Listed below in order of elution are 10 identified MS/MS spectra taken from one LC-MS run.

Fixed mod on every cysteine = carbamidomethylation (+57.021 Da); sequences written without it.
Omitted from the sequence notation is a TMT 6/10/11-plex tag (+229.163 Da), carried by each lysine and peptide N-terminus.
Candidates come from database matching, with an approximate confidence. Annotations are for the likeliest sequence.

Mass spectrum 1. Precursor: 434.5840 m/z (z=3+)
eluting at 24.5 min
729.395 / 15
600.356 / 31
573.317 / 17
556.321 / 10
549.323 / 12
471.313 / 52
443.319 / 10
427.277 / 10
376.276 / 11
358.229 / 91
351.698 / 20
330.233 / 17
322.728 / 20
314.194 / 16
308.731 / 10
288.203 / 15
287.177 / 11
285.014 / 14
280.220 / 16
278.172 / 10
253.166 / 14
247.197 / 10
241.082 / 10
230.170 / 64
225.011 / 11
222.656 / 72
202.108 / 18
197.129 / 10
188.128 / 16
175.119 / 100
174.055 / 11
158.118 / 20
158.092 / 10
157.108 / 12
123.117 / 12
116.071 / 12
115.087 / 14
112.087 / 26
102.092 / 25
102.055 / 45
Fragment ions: 175.119 [y1+ +R], 222.656 [y3++ +LR], 287.177 [y4++ +E], 351.698 [y5++ +E], 358.229 [b1+ +Q], 471.313 [b2+ +L], 600.356 [b3+ +E], 729.395 [b4+ +E], 157.108 [y1-H2O+], 158.092 [y1-NH3+], 314.194 [y2-NH3+], 427.277 [y3-NH3+], 556.321 [y4-NH3+], 278.172 [y4-H2O++], 330.233 [a1+], 443.319 [a2+], 102.055 [immonium E], 112.087 [immonium R-NH3], 230.170 [cleaved tag]
Peptide call: QLEEELRR
Match confidence: 0.99

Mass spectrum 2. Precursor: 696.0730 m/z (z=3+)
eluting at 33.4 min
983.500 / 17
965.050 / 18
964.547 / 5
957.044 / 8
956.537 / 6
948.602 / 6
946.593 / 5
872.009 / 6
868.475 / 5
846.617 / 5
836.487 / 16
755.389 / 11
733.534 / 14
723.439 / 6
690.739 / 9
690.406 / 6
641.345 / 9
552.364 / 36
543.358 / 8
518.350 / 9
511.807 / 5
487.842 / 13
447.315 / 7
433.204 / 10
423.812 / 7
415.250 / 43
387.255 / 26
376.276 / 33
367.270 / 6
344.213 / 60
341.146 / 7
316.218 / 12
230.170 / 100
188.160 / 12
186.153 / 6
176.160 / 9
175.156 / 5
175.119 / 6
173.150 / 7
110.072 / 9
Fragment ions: 376.276 [y1+ +K], 733.534 [y2+ +K], 367.270 [y2++], 846.617 [y3+ +I], 423.812 [y3++], 487.842 [y4++ +Q], 552.364 [y5++ +E], 723.439 [y8++ +NLD], 836.487 [y10++ +PE], 872.009 [y11++ +A], 344.213 [b1+ +N], 415.250 [b2+ +A], 641.345 [b4+ +PE], 755.389 [b5+ +N], 868.475 [b6+ +L], 983.500 [b7+ +D], 543.358 [y5-H2O++], 316.218 [a1+], 387.255 [a2+], 690.406 [p-NH3+++], 341.146 [internal PEN], 230.170 [cleaved tag], 690.739 [p-NH3+++ iso1]
Peptide call: NAPENLDEQIKK
Match confidence: 0.99

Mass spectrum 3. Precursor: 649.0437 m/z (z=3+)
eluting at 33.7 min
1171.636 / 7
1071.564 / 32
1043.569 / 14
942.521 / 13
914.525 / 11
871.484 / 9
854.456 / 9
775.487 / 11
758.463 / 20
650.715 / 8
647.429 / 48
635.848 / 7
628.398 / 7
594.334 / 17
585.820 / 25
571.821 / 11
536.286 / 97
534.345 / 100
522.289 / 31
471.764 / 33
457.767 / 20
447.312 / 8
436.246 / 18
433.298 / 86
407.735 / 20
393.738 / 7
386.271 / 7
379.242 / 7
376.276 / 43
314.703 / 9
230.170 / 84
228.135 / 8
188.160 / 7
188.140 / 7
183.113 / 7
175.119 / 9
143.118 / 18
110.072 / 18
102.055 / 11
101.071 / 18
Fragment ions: 376.276 [y1+ +K], 433.298 [y2+ +G], 534.345 [y3+ +T], 647.429 [y4+ +L], 775.487 [y5+ +Q], 386.271 [b1+ +R], 628.398 [b3+ +LE], 314.703 [b3++], 407.735 [b5++ +GE], 871.484 [b6+ +G], 436.246 [b6++], 942.521 [b7+ +A], 471.764 [b7++], 1071.564 [b8+ +E], 536.286 [b8++], 585.820 [b9++ +V], 758.463 [y5-NH3+], 379.242 [y5-H2O++], 854.456 [b6-NH3+], 914.525 [a7+], 1043.569 [a8+], 228.135 [internal VQ], 101.071 [immonium Q], 102.055 [immonium E], 230.170 [cleaved tag]
Peptide call: RLEGEGAEVQLTGK
Match confidence: 0.99

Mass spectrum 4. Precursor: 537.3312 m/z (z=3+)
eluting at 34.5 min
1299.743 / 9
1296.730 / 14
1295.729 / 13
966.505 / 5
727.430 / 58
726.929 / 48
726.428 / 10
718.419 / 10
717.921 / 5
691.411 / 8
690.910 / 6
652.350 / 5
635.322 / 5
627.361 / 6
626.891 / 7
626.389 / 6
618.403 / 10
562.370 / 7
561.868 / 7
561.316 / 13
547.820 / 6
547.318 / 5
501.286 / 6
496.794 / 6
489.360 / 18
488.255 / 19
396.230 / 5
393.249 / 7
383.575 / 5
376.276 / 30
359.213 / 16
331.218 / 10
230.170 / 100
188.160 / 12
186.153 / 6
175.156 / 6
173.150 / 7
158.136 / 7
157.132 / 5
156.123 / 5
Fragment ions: 376.276 [y1+ +K], 489.360 [y2+ +L], 618.403 [y3+ +E], 561.868 [y5++ +FK], 626.389 [y6++ +E], 359.213 [b1+ +E], 488.255 [b2+ +E], 635.322 [b3+ +F], 496.794 [b4++ +K], 561.316 [b5++ +E], 331.218 [a1+], 230.170 [cleaved tag], 562.370 [y5++ iso1], 626.891 [y6++ iso1]
Peptide call: EEFKELK
Match confidence: 0.99

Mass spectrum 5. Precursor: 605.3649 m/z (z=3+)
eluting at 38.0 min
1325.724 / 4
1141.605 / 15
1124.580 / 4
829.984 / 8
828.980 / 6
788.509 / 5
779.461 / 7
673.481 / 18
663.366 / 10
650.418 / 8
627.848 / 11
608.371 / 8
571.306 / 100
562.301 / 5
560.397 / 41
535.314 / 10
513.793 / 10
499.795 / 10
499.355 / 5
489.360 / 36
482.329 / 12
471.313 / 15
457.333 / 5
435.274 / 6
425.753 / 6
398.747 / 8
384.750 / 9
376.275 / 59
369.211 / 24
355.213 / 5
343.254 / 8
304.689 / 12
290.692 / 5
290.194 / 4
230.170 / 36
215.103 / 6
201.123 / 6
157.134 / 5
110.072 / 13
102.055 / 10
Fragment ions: 376.275 [y1+ +K], 489.360 [y2+ +I], 560.397 [y3+ +A], 673.481 [y4+ +I], 788.509 [y5+ +D], 343.254 [b1+ +L], 499.355 [b2+ +R], 398.747 [b5++ +PAE], 513.793 [b7++ +TE], 1141.605 [b8+ +D], 571.306 [b8++], 627.848 [b9++ +I], 1325.724 [b10+ +A], 663.366 [b10++], 482.329 [b2-NH3+], 290.194 [b3-NH3++], 650.418 [b4-NH3+], 779.461 [b5-NH3+], 1124.580 [b8-NH3+], 562.301 [b8-H2O++], 102.055 [immonium E], 230.170 [cleaved tag]
Peptide call: LRPAETEDIAIK
Match confidence: 0.99

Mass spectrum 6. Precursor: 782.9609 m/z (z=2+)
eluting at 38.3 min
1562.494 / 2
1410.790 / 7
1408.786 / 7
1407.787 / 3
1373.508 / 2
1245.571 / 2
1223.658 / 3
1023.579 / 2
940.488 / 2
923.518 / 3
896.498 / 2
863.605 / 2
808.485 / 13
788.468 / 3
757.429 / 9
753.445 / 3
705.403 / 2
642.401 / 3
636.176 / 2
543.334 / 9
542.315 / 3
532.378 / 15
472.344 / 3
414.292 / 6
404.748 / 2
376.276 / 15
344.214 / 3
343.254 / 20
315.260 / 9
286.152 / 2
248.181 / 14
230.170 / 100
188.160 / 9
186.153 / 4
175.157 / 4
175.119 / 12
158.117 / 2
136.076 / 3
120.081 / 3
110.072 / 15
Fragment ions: 175.119 [y1+ +R], 532.378 [y2+ +K], 808.485 [y4+ +FE], 404.748 [y4++], 923.518 [y5+ +D], 343.254 [b1+ +I], 414.292 [b2+ +A], 543.334 [b3+ +E], 642.401 [b4+ +V], 757.429 [b5+ +D], 315.260 [a1+], 120.081 [immonium F], 230.170 [cleaved tag]
Peptide call: IAEVDFEKR
Match confidence: 0.99

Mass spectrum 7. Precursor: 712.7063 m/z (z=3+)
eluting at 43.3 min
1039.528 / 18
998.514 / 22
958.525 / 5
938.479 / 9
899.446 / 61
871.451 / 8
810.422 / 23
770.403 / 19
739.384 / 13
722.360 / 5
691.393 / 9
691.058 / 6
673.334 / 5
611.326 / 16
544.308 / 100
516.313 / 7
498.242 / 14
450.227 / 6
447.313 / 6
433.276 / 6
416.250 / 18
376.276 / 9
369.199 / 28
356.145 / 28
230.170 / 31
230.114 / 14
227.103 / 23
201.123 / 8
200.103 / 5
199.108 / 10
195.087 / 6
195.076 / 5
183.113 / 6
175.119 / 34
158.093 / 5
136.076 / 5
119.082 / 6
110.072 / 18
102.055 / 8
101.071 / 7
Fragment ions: 175.119 [y1+ +R], 369.199 [y3+ +GH], 498.242 [y4+ +E], 611.326 [y5+ +L], 739.384 [y6+ +Q], 810.422 [y7+ +A], 938.479 [y8+ +Q], 1039.528 [y9+ +T], 416.250 [b1+ +W], 544.308 [b2+ +Q], 770.403 [b4+ +PE], 899.446 [b5+ +E], 998.514 [b6+ +V], 158.093 [y1-NH3+], 722.360 [y6-NH3+], 516.313 [a2+], 871.451 [a5+], 183.113 [internal VT-H2O], 195.087 [internal GH], 199.108 [internal PE-CO], 200.103 [internal QA], 201.123 [internal VT], 227.103 [internal PE], 230.114 [internal TQ], 356.145 [internal PEE], 101.071 [immonium Q], 102.055 [immonium E], 110.072 [immonium H], 230.170 [cleaved tag]
Peptide call: WQPEEVVTQAQLEGHR
Match confidence: 0.99

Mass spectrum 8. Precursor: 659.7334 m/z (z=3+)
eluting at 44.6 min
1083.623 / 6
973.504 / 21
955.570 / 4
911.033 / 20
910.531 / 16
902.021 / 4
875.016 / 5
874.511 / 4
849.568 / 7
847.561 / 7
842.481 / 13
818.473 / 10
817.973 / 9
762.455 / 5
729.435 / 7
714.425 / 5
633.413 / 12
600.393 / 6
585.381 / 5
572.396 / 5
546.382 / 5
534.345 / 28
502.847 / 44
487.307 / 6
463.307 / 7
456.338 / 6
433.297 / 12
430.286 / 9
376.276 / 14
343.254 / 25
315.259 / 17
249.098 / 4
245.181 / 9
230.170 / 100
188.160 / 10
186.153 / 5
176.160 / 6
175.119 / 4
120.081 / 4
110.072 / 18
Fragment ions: 376.276 [y1+ +K], 433.297 [y2+ +G], 534.345 [y3+ +T], 502.847 [y5++ +LK], 817.973 [y11++], 343.254 [b1+ +I], 430.286 [b2+ +S], 487.307 [b3+ +G], 600.393 [b4+ +L], 729.435 [b5+ +E], 973.504 [b7+ +ED], 315.259 [a1+], 572.396 [a4+], 230.170 [cleaved tag], 818.473 [y11++ iso1]
Peptide call: ISGLEEDLKTGK
Match confidence: 0.99

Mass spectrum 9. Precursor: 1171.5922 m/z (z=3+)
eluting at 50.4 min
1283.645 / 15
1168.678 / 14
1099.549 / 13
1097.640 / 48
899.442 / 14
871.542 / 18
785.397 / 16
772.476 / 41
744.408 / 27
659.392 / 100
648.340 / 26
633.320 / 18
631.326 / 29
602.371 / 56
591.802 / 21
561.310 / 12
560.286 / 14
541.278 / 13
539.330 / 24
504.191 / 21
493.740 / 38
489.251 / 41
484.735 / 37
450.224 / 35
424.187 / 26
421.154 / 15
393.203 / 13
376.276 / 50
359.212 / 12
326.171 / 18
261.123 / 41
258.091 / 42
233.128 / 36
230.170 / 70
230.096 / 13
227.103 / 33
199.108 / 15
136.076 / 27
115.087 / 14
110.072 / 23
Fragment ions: 376.276 [y1+ +K], 602.371 [y3+ +PE], 659.392 [y4+ +G], 772.476 [y5+ +L], 871.542 [y6+ +V], 1097.640 [y8+ +PE], 1168.678 [y9+ +A], 359.212 [b1+ +E], 561.310 [b3+ +TT], 648.340 [b4+ +S], 785.397 [b5+ +H], 393.203 [b5++], 899.442 [b6+ +N], 450.224 [b6++], 493.740 [b7++ +S], 1099.549 [b8+ +L], 484.735 [b7-H2O++], 541.278 [b8-H2O++], 591.802 [b9-H2O++], 1283.645 [b10-H2O+], 199.108 [internal TP], 227.103 [internal PE], 230.096 [internal PC-CO], 233.128 [internal PY-CO], 258.091 [internal PC], 261.123 [internal PY], 326.171 [internal PEV], 421.154 [internal PCY], 424.187 [internal PYY], 110.072 [immonium H], 136.076 [immonium Y], 230.170 [cleaved tag]
Peptide call: ETTSHNSLTTPCYTPYYVAPEVLGPEK
Match confidence: 0.99

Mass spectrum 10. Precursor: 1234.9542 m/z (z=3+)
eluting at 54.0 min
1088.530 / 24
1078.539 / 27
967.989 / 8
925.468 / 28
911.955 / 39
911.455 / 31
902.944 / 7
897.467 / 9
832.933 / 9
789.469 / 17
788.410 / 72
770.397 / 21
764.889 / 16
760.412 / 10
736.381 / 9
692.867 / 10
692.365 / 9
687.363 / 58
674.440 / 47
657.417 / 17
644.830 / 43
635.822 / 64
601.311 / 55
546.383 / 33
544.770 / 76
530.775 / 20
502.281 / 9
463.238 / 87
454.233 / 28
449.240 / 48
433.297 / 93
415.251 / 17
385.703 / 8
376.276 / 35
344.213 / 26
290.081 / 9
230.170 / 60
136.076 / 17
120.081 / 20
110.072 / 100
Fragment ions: 376.276 [y1+ +K], 433.297 [y2+ +G], 546.383 [y3+ +L], 674.440 [y4+ +Q], 789.469 [y5+ +D], 1078.539 [y7+ +CE], 344.213 [b1+ +N], 415.251 [b2+ +A], 502.281 [b3+ +S], 687.363 [b5+ +GQ], 788.410 [b6+ +T], 925.468 [b7+ +H], 463.238 [b7++], 1088.530 [b8+ +Y], 544.770 [b8++], 601.311 [b9++ +L], 644.830 [b10++ +S], 911.455 [b15++], 967.989 [b16++ +L], 657.417 [y4-NH3+], 770.397 [b6-H2O+], 454.233 [b7-H2O++], 635.822 [b10-H2O++], 692.365 [b11-H2O++], 764.889 [b13-NH3++], 902.944 [b15-NH3++], 760.412 [a6+], 897.467 [a7+], 290.081 [internal CE], 110.072 [immonium H], 120.081 [immonium F], 136.076 [immonium Y], 230.170 [cleaved tag], 692.867 [b11-H2O++ iso1], 911.955 [b15++ iso1]
Peptide call: NASGQTHYLSLSGFELYGTVNGVCEDQLGK
Match confidence: 0.99

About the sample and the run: Organism of origin: Mus musculus. The sample: strain: C57BL/6 background; material: tibialis anterior muscle; health: mixed: healthy and Duchenne muscular dystrophy models; multiplexed genotypes: wild type, mdx, mdx52 (3 mice each); fraction: IEF fraction 66. Proteolytic enzyme: trypsin. The fragmentation method was HCD, and the measurements were made on Q Exactive.